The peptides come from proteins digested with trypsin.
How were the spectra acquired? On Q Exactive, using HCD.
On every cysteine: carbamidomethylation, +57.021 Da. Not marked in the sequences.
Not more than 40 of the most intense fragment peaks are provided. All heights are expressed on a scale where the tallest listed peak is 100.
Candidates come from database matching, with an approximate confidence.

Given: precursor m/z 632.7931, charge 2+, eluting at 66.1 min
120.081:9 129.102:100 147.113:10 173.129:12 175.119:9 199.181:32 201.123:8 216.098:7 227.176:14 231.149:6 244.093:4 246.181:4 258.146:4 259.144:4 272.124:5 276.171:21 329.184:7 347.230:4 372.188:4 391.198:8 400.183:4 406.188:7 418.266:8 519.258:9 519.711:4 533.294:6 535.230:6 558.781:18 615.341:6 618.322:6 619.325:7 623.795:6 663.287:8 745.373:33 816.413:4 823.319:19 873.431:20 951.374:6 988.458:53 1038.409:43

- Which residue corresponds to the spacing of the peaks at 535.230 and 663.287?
  Subtraction gives 128.057, which matches the residue mass of glutamine (Q) (128.059).

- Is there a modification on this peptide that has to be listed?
  No, there is none to report.

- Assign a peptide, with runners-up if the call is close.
  ILSQCQEACR (almost certain, 99%)

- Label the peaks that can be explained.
  * 175.119 = y1
* 406.188 = y3
* 535.230 = y4
* 663.287 = y5
* 823.319 = y6
* 951.374 = y7
* 1038.409 = y8
* 519.711 = y8^2
* 227.176 = b2
* 199.181 = a2
* 329.184 = internal-LSQ

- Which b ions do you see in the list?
  b2.

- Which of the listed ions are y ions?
  y1, y3, y4, y5, y6, y7 and y8.

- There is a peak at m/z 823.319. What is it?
  The peak at m/z 823.319 comes from y6, that is, the last 6 residues (CQEACR), charge 1+.

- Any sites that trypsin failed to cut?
  Missed cleavages: none.